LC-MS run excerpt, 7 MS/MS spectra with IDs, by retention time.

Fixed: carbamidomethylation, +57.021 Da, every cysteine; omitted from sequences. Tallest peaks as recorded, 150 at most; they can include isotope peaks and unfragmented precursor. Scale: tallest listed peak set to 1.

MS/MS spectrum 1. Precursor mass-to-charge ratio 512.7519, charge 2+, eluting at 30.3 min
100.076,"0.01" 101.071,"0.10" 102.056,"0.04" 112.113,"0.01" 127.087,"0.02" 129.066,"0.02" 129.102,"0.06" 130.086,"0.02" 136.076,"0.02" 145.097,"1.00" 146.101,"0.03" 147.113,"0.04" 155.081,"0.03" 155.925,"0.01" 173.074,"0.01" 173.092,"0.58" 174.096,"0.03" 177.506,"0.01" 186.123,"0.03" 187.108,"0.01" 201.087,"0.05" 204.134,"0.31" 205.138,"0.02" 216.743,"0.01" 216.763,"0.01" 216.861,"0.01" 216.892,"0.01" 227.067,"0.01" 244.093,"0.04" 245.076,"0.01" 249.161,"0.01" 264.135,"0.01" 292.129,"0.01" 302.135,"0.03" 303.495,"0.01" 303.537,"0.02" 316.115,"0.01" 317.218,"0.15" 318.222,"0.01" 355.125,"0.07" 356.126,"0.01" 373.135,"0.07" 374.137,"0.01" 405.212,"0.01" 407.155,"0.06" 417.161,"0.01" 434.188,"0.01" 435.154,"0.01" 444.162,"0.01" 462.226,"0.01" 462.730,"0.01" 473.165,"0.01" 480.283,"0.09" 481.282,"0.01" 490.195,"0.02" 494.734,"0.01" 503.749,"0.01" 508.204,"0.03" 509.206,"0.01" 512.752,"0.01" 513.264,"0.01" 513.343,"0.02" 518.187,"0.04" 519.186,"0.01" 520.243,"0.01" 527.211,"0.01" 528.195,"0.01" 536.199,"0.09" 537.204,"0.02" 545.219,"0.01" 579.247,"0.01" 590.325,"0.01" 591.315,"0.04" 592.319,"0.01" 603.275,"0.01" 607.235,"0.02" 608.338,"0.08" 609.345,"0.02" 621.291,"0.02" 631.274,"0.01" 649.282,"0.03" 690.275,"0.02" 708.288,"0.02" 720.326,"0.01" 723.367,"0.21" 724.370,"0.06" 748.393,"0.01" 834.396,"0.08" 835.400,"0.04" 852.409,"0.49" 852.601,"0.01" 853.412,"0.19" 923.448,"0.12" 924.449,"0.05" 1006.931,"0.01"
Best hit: TAEDQYIGK, probability 99%
Mass error: +1.9 ppm; Cleavages seen: 8 of 8
What each peak is: 101.071 is imm. Q, 102.056 is imm. E, 129.102 is y(1)-H2O+, 130.086 is y(1)-NH3+, 136.076 is imm. Y, 145.097 is a(2)+, 146.101 is a(2)+ isotope, 147.113 is y(1)+, 155.081 is b(2)-H2O+, 173.092 is b(2)+, 174.096 is b(2)+ isotope, 186.123 is y(2)-H2O+, 187.108 is y(2)-NH3+, 201.087 is internal AE, 204.134 is y(2)+, 205.138 is y(2)+ isotope, 227.067 is internal ED-H2O, 244.093 is internal DQ, 245.076 is internal ED, 264.135 is internal QY-CO, 292.129 is internal QY, 302.135 is b(3)+, 316.115 is internal AED, 317.218 is y(3)+, 318.222 is y(3)+ isotope, 355.125 is internal EDQ-H2O, 356.126 is internal EDQ-H2O isotope, 373.135 is internal EDQ, 374.137 is internal EDQ isotope, 405.212 is internal QYI, 407.155 is internal DQY, 417.161 is b(4)+, 462.226 is y(8)++, 462.730 is y(8)++ isotope, 480.283 is y(4)+, 481.282 is y(4)+ isotope, 503.749 is p-H2O++, 512.752 is p++, 520.243 is internal DQYI, 527.211 is b(5)-H2O+, 528.195 is b(5)-NH3+, 536.199 is internal EDQY, 537.204 is internal EDQY isotope, 545.219 is b(5)+, 591.315 is y(5)-NH3+, 592.319 is y(5)-NH3+ isotope, 608.338 is y(5)+, 609.345 is y(5)+ isotope, 690.275 is b(6)-H2O+, 708.288 is b(6)+, 723.367 is y(6)+, 724.370 is y(6)+ isotope, 834.396 is y(7)-H2O+, 835.400 is y(7)-H2O+ isotope, 852.409 is y(7)+, 853.412 is y(7)+ isotope, 923.448 is y(8)+, 924.449 is y(8)+ isotope

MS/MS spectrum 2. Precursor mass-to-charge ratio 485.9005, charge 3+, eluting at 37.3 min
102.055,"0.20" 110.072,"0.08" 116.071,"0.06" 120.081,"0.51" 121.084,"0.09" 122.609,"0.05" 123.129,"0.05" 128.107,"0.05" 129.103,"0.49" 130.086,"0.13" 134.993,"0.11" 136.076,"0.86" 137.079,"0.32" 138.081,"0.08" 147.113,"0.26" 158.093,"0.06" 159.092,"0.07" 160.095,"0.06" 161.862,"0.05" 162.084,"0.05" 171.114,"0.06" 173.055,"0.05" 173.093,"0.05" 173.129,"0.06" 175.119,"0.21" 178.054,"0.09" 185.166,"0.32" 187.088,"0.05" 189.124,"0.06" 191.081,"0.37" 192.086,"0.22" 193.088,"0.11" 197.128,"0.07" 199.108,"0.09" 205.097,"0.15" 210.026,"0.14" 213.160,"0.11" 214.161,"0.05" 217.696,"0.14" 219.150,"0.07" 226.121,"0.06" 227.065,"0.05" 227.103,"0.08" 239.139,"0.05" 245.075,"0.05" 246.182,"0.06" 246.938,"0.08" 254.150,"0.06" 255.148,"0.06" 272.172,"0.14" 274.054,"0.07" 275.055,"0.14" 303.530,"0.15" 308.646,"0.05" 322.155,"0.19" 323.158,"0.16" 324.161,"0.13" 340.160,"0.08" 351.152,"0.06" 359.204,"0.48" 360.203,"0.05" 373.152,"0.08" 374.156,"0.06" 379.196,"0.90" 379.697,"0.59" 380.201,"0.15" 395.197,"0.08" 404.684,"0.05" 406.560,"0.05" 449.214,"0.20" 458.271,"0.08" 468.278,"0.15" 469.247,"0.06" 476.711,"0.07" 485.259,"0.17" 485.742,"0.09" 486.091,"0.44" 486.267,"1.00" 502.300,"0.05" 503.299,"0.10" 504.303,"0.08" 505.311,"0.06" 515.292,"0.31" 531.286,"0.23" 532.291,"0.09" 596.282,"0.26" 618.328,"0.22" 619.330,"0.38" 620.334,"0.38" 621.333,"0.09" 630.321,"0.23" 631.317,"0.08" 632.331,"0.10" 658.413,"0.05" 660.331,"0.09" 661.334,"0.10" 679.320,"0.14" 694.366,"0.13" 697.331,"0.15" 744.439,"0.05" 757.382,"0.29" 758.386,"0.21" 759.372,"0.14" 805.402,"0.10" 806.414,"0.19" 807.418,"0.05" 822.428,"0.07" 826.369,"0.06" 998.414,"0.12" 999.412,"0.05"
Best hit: RYEFTEDGVSPR, probability 99%
Mass error: +0.5 ppm; Cleavages seen: 9 of 11
What each peak is: 102.055 is imm. E, 120.081 is imm. F, 121.084 is imm. F isotope, 136.076 is imm. Y, 158.093 is y(1)-NH3+, 175.119 is y(1)+, 255.148 is y(2)-NH3+, 272.172 is y(2)+, 340.160 is b(5)-H2O++, 359.204 is y(3)+, 404.684 is b(6)-H2O++, 449.214 is b(3)+, 458.271 is y(4)+, 515.292 is y(5)+, 596.282 is b(4)+, 630.321 is y(6)+, 679.320 is b(5)-H2O+, 697.331 is b(5)+, 759.372 is y(7)+, 826.369 is b(6)+, 998.414 is b(8)+, 999.412 is b(8)+ isotope

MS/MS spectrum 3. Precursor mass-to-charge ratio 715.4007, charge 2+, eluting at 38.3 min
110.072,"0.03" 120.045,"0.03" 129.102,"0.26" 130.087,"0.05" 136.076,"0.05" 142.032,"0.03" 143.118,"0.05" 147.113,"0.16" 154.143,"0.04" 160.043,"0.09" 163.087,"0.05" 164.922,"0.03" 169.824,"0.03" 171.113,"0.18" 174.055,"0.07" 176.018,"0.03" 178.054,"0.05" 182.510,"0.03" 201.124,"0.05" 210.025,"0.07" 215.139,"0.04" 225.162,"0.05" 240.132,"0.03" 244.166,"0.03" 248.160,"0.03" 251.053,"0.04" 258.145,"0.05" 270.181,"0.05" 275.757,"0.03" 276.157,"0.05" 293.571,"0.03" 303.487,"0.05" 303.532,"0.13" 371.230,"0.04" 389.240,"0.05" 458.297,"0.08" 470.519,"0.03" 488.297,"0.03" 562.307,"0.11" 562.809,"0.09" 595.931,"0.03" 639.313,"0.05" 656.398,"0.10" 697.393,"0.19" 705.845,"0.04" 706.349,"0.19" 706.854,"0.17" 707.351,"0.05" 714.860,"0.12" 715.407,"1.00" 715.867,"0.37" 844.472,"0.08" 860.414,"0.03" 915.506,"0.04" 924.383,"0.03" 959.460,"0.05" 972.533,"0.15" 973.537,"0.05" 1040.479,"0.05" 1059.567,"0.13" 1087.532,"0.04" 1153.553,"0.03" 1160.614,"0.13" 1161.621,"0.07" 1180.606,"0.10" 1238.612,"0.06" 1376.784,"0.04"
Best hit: VAVTSGASTPTPLTK, probability 99%
Mass error: +3.1 ppm; Cleavages seen: 10 of 14
What each peak is: 129.102 is y(1)-H2O+, 130.087 is y(1)-NH3+, 143.118 is a(2)+, 147.113 is y(1)+, 171.113 is b(2)+, 248.160 is y(2)+, 270.181 is b(3)+, 371.230 is b(4)+, 458.297 is y(4)+, 656.398 is y(6)+, 844.472 is y(8)+, 915.506 is y(9)+, 972.533 is y(10)+, 973.537 is y(10)+ isotope, 1059.567 is y(11)+, 1160.614 is y(12)+, 1161.621 is y(12)+ isotope

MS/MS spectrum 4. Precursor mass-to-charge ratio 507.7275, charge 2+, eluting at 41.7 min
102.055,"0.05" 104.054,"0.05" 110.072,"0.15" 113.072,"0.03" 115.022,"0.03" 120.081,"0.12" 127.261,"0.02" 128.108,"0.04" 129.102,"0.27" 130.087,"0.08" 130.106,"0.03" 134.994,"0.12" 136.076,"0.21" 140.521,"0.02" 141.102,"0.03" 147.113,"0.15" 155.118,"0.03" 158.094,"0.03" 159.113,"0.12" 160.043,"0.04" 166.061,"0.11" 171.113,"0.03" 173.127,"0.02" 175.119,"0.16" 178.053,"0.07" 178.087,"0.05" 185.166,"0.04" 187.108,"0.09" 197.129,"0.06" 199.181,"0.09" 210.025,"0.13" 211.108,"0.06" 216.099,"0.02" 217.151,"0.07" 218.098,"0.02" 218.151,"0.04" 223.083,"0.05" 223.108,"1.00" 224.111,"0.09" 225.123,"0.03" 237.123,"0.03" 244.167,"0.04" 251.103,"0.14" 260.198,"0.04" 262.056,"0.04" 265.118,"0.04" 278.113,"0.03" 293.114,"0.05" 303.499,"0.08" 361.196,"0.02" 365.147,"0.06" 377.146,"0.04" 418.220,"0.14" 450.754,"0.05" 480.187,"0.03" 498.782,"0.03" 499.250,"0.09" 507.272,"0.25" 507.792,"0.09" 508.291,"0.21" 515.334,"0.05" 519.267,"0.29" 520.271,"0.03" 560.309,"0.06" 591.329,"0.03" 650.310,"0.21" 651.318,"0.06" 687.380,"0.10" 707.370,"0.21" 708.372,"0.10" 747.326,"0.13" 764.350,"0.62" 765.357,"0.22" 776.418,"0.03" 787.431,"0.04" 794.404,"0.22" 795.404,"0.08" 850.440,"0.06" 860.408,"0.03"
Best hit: SYNMTGWR, probability 99%
Mass error: +1.5 ppm; Cleavages seen: 6 of 7
What each peak is: 104.054 is imm. M, 136.076 is imm. Y, 158.094 is y(1)-NH3+, 175.119 is y(1)+, 223.108 is a(2)+, 224.111 is a(2)+ isotope, 251.103 is b(2)+, 278.113 is internal YN, 361.196 is y(2)+, 365.147 is b(3)+, 418.220 is y(3)+, 519.267 is y(4)+, 520.271 is y(4)+ isotope, 650.310 is y(5)+, 651.318 is y(5)+ isotope, 747.326 is y(6)-NH3+, 764.350 is y(6)+, 765.357 is y(6)+ isotope

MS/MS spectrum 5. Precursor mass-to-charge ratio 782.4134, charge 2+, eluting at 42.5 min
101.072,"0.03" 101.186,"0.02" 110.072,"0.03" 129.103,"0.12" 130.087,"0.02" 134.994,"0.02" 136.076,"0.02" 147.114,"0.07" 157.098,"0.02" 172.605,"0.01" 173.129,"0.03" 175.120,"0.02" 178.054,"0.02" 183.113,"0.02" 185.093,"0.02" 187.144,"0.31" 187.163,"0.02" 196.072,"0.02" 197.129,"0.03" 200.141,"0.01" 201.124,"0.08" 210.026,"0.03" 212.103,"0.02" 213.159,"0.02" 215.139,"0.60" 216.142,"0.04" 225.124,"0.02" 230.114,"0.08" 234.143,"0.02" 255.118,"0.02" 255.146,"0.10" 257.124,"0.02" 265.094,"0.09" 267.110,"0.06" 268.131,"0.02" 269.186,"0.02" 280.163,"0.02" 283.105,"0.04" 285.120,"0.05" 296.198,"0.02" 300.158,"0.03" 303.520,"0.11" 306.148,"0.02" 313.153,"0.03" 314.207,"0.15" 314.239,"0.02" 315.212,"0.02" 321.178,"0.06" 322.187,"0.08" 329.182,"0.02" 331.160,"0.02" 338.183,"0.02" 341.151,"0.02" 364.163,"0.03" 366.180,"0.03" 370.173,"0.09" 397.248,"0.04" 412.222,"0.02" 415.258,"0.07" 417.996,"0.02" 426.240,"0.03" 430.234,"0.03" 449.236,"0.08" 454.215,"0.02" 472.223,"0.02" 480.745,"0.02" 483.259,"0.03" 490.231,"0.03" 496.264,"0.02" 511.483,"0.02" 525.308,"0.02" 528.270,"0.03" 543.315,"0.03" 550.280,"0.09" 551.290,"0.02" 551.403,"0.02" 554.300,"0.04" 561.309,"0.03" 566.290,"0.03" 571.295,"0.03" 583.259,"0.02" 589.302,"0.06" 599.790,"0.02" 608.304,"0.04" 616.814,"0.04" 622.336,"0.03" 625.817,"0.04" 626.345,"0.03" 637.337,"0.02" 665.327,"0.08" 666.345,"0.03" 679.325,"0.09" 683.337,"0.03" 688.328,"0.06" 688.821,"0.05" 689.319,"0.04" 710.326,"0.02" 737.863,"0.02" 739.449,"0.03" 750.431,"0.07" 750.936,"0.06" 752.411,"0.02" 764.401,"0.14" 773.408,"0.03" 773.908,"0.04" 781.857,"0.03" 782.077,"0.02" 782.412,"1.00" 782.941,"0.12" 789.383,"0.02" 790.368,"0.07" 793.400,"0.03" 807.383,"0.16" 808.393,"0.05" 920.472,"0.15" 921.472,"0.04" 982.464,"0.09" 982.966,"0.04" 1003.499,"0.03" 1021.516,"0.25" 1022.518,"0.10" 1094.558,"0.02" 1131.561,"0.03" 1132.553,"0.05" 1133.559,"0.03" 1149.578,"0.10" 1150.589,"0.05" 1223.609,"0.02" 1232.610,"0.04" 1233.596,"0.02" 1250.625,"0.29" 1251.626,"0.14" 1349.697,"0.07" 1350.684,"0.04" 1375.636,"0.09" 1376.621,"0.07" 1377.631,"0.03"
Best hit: TLVTQTIQETGASSK, probability 99%
Mass error: -1.9 ppm; Cleavages seen: 12 of 14
What each peak is: 101.072 is imm. Q, 129.103 is y(1)-H2O+, 130.087 is y(1)-NH3+, 147.114 is y(1)+, 173.129 is internal VT-CO, 183.113 is internal VT-H2O, 187.144 is a(2)+, 197.129 is b(2)-H2O+, 201.124 is internal VT, 212.103 is internal TQ-H2O, 213.159 is internal LV, 215.139 is b(2)+, 216.142 is b(2)+ isotope, 230.114 is internal TQ, 234.143 is y(2)+, 296.198 is b(3)-H2O+, 314.207 is b(3)+, 315.212 is b(3)+ isotope, 321.178 is y(3)+, 329.182 is internal VTQ, 331.160 is y(7)-H2O++, 397.248 is b(4)-H2O+, 415.258 is b(4)+, 430.234 is internal VTQT, 449.236 is y(5)+, 525.308 is b(5)-H2O+, 543.315 is b(5)+, 550.280 is y(6)+, 566.290 is y(11)-H2O++, 616.814 is y(12)-H2O++, 625.817 is y(12)++, 626.345 is b(6)-H2O+, 666.345 is y(13)-H2O++, 679.325 is y(7)+, 773.408 is p-H2O++, 773.908 is p-NH3++, 782.412 is p++, 789.383 is y(8)-H2O+, 790.368 is y(8)-NH3+, 807.383 is y(8)+, 808.393 is y(8)+ isotope, 920.472 is y(9)+, 921.472 is y(9)+ isotope, 1003.499 is y(10)-H2O+, 1021.516 is y(10)+, 1022.518 is y(10)+ isotope, 1131.561 is y(11)-H2O+, 1132.553 is y(11)-NH3+, 1133.559 is y(11)-NH3+ isotope, 1149.578 is y(11)+, 1150.589 is y(11)+ isotope, 1232.610 is y(12)-H2O+, 1233.596 is y(12)-NH3+, 1250.625 is y(12)+, 1251.626 is y(12)+ isotope, 1349.697 is y(13)+

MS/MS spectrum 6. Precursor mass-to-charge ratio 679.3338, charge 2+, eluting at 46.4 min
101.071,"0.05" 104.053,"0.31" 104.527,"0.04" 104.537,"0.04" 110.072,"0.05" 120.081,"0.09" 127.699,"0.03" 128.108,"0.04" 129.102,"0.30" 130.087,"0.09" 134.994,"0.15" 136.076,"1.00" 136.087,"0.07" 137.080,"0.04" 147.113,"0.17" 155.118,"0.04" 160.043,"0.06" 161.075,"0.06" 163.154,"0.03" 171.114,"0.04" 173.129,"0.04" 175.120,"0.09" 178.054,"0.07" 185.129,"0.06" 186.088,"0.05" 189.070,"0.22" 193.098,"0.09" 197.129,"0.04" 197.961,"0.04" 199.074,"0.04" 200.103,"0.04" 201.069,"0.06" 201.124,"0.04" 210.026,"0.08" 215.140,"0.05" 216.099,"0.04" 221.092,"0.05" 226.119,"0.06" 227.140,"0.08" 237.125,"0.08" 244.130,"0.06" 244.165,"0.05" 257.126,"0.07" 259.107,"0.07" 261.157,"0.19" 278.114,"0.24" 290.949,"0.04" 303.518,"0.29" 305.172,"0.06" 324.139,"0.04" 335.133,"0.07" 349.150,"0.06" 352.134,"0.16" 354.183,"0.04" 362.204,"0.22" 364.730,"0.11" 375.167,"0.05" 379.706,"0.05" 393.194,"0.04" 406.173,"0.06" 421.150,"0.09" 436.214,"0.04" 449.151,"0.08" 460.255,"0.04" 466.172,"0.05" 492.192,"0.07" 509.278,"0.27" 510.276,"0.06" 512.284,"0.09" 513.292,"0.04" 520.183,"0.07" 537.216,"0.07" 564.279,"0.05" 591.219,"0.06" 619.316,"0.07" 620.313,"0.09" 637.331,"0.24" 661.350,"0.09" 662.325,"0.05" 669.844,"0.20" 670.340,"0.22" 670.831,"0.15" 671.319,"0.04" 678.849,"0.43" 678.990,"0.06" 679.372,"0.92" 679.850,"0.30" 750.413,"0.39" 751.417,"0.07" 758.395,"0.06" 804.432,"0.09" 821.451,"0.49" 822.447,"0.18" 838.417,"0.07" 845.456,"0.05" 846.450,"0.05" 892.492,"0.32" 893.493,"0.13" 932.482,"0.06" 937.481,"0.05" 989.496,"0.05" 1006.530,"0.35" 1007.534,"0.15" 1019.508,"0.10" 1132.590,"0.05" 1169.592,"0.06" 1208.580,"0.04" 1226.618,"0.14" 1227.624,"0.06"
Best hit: MGYNAALQFTNK, probability 99%
Mass error: +2.5 ppm; Cleavages seen: 11 of 11
What each peak is: 101.071 is imm. Q, 104.053 is imm. M, 120.081 is imm. F, 129.102 is y(1)-H2O+, 130.087 is y(1)-NH3+, 136.076 is imm. Y, 137.080 is imm. Y isotope, 147.113 is y(1)+, 161.075 is a(2)+, 185.129 is internal AL, 186.088 is internal NA, 189.070 is b(2)+, 193.098 is internal GY-CO, 216.099 is internal TN, 221.092 is internal GY, 244.130 is y(2)-NH3+, 257.126 is internal NAA, 261.157 is y(2)+, 278.114 is internal YN, 324.139 is a(3)+, 335.133 is internal GYN, 349.150 is internal YNA, 352.134 is b(3)+, 362.204 is y(3)+, 406.173 is internal GYNA, 449.151 is b(4)-NH3+, 460.255 is internal ALQF, 466.172 is b(4)+, 509.278 is y(4)+, 520.183 is b(5)-NH3+, 537.216 is b(5)+, 591.219 is b(6)-NH3+, 619.316 is y(5)-H2O+, 620.313 is y(5)-NH3+, 637.331 is y(5)+, 670.340 is p-H2O++, 670.831 is p-NH3++, 750.413 is y(6)+, 751.417 is y(6)+ isotope, 804.432 is y(7)-NH3+, 821.451 is y(7)+, 892.492 is y(8)+, 893.493 is y(8)+ isotope, 989.496 is y(9)-NH3+, 1006.530 is y(9)+, 1007.534 is y(9)+ isotope, 1169.592 is y(10)+, 1226.618 is y(11)+, 1227.624 is y(11)+ isotope

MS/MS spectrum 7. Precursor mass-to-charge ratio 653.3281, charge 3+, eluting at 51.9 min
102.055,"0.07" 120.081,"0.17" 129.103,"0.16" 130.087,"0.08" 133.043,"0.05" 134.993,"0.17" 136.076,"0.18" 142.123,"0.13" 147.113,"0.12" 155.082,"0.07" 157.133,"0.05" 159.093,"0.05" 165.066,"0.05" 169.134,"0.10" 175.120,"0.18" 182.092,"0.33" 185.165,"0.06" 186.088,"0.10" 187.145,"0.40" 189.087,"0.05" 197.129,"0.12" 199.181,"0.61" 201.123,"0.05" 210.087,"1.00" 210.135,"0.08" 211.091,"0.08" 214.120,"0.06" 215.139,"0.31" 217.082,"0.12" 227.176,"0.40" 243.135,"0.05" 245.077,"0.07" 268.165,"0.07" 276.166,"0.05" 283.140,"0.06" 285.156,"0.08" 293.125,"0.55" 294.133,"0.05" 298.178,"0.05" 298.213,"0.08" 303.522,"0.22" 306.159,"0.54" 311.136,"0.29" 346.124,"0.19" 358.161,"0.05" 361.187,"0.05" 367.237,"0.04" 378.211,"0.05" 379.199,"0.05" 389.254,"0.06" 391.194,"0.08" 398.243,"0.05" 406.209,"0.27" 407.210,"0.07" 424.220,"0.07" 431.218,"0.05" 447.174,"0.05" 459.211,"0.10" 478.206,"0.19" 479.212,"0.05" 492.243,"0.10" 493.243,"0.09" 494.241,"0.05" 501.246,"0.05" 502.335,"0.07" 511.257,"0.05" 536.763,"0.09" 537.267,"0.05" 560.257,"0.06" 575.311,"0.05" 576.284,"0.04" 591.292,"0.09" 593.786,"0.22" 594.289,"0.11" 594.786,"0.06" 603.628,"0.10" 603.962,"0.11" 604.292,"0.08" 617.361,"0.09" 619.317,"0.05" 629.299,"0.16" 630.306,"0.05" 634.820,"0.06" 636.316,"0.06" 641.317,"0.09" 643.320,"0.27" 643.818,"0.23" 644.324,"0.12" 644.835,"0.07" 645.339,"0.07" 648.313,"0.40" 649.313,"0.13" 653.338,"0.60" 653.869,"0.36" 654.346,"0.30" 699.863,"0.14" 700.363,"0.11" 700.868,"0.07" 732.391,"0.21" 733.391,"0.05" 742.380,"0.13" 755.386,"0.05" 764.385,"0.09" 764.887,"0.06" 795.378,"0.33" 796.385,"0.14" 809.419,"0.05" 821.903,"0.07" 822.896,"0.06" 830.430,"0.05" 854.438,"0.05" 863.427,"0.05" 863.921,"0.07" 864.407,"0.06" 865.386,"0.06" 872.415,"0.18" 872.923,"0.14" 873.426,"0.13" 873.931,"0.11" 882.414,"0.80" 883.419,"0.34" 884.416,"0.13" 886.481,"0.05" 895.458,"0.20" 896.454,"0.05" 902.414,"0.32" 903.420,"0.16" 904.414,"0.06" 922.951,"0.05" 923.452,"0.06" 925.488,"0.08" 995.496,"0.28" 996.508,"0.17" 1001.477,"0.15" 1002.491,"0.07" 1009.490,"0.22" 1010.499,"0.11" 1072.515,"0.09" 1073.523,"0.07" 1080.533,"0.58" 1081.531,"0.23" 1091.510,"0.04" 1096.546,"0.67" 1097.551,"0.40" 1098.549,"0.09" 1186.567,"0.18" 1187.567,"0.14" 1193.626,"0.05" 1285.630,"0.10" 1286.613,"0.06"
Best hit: LTTDEIVNAVCLHTSER, probability 99%
Mass error: +2.5 ppm; Cleavages seen: 15 of 16
What each peak is: 102.055 is imm. E, 133.043 is imm. C(cam), 175.120 is y(1)+, 187.145 is a(2)+, 197.129 is b(2)-H2O+, 215.139 is b(2)+, 285.156 is internal VNA, 298.178 is b(3)-H2O+, 346.124 is internal TDE, 358.161 is internal DEI, 391.194 is y(3)+, 398.243 is internal IVNA, 431.218 is b(4)+, 447.174 is internal TTDE, 459.211 is internal TDEI, 492.243 is y(4)+, 501.246 is y(8)++, 536.763 is y(9)++, 537.267 is y(9)++ isotope, 560.257 is b(5)+, 593.786 is y(10)++, 594.289 is y(10)++ isotope, 594.786 is y(10)++ 2nd isotope, 629.299 is y(5)+, 630.306 is y(5)+ isotope, 643.320 is y(11)++, 643.818 is y(11)++ isotope, 644.324 is y(11)++ 2nd isotope, 699.863 is y(12)++, 700.363 is y(12)++ isotope, 700.868 is y(12)++ 2nd isotope, 742.380 is y(6)+, 755.386 is y(13)-H2O++, 764.385 is y(13)++, 764.887 is y(13)++ isotope, 821.903 is y(14)++, 863.427 is y(15)-H2O++, 863.921 is y(15)-H2O++ isotope, 872.415 is y(15)++, 872.923 is y(15)++ isotope, 873.426 is y(15)++ 2nd isotope, 873.931 is y(15)++ 3rd isotope, 902.414 is y(7)+, 903.420 is y(7)+ isotope, 922.951 is y(16)++, 923.452 is y(16)++ isotope, 1001.477 is y(8)+, 1072.515 is y(9)+, 1073.523 is y(9)+ isotope, 1186.567 is y(10)+, 1187.567 is y(10)+ isotope, 1285.630 is y(11)+

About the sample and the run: Taxonomy: Cohnella sp. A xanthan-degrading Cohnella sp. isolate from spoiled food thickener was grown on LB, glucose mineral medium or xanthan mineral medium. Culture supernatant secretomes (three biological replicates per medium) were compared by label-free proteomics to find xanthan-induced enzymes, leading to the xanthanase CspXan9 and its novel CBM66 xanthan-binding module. Conditions of this sample: strain: 56 VKM B-36720; genome: JAZDQE000000000; material: culture supernatant (secretome); extract: in-gel tryptic digest. Protease for the digest: trypsin. MS instrument: Q Exactive HF | fragmentation: HCD.